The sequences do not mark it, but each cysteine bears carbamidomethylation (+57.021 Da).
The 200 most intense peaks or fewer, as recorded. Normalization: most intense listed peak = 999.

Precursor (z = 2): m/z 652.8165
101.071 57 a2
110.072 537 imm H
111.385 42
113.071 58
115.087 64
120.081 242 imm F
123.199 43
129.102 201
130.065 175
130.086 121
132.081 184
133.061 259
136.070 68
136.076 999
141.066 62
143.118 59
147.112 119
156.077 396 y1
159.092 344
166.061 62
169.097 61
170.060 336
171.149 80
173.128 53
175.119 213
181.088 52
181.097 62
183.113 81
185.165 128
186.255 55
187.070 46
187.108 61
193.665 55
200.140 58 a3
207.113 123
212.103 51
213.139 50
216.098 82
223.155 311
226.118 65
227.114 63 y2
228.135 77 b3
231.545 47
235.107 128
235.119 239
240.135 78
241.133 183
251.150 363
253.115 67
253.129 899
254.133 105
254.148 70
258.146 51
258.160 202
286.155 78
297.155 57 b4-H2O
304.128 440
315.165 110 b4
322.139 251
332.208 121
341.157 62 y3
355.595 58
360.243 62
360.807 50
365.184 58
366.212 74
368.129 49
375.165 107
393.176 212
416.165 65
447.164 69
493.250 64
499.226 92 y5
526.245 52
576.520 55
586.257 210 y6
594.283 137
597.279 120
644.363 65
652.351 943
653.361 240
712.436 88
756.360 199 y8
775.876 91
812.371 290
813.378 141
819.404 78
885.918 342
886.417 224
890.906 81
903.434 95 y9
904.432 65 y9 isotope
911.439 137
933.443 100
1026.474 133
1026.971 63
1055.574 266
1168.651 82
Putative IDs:
1. AGVSSFGISGTNAH (prob. 98%)
Elemental formula: C55H85N17O20; Mass error: +2.1 ppm; Intensity explained: 15%; Observed mass: 1303.618 Da; Cleavage: one end was not made by the enzyme; Order not fixed by the main ion series: A1-V3, G7-I8, G10-T11

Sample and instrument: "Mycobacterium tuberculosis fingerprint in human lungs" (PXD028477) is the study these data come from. Species in the dataset: Homo sapiens and Mycobacterium tuberculosis H37Rv. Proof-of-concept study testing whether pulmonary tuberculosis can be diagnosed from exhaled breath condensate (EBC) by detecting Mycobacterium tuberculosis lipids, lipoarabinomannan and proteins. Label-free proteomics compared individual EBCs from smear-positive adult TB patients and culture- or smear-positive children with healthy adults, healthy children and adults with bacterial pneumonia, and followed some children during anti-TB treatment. The sample: material: exhaled breath condensate; extract: total protein, trypsin digest. The proteins had been digested by trypsin. The spectra were recorded on Q Exactive HF-X.